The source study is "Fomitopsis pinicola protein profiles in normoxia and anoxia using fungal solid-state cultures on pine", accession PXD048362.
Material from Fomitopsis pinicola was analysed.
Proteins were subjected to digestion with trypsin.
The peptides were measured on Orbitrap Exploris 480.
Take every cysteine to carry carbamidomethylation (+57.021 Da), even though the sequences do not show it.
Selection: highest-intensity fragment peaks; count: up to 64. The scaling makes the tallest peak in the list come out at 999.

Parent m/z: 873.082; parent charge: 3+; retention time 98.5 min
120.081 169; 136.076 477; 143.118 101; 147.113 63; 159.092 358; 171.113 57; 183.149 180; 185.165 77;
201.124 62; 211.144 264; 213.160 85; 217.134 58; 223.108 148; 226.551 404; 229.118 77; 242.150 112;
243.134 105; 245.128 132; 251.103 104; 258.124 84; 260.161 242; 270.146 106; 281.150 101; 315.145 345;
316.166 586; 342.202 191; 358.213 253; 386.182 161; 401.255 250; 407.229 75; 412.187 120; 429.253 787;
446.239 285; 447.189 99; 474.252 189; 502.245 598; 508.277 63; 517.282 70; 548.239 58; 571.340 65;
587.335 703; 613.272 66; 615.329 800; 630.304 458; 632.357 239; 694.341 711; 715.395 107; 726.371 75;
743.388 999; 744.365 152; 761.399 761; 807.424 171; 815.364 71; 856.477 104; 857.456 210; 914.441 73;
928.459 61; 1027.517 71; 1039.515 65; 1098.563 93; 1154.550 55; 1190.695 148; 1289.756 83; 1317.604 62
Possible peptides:
* AVWSGGQEVLAMAYDTMIPGYETK: 90%
Molecular formula: C117H177N27O37S2; Theoretical neutral mass: 2616.2240 Da; Bonds covered: 11 of 23; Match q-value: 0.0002
Ion assignments: y1 at 147.113, y6 at 694.341, y7 at 807.424, y9 at 1039.515, y10 at 1154.550, y11 at 1317.604, b2 at 171.113, b8 at 815.364, b9 at 914.441, b10 at 1027.517, b11 at 1098.563, a2 at 143.118, Imm-Y at 136.076, Imm-W at 159.092